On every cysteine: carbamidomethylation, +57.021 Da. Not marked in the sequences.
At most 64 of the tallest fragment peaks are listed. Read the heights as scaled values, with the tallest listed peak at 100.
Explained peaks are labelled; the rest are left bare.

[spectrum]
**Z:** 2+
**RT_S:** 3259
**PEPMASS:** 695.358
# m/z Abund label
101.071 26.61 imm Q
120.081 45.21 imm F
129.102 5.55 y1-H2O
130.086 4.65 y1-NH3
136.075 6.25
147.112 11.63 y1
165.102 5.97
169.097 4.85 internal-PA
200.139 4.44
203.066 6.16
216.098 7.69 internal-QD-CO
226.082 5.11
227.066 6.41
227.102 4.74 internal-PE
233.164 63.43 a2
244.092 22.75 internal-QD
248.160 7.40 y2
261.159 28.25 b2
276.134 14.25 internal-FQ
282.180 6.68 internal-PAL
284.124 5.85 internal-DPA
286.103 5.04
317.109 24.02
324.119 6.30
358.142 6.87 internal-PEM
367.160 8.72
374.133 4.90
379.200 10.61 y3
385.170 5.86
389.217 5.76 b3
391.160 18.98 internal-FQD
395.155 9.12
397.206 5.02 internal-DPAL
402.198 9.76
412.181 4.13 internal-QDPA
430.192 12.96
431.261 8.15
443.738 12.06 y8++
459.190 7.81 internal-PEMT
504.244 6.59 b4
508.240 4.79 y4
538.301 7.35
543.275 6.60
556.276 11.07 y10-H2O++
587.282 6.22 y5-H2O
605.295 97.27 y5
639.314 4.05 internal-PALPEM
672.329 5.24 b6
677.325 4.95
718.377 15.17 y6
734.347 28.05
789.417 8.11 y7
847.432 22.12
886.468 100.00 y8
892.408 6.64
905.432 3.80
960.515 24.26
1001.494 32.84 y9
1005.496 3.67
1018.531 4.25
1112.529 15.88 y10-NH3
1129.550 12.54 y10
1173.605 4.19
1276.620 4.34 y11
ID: IFQDPALPEMTK, probability 0.99
PTMs: none
Chemical formula: C63H100N14O19S
Theoretical neutral mass: 1388.7010 Da
Intensity explained: 73%
Backbone bonds with an ion: 11 of 11
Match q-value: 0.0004
From protein: Acyl-CoA dehydrogenase family member 10-like (LOC116292790, A0A6P8HTJ2)
Location: 363-374
Neutral mass: 1388.701 Da
Order not fixed by the main ion series: none

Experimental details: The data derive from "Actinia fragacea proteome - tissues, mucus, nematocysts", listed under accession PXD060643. Origin (species): Actinia fragacea. Sample conditions: material: nematocysts; extract: SDT buffer protein extract, trypsin digest. Proteins were subjected to digestion with trypsin. Acquisition was done on Q Exactive HF.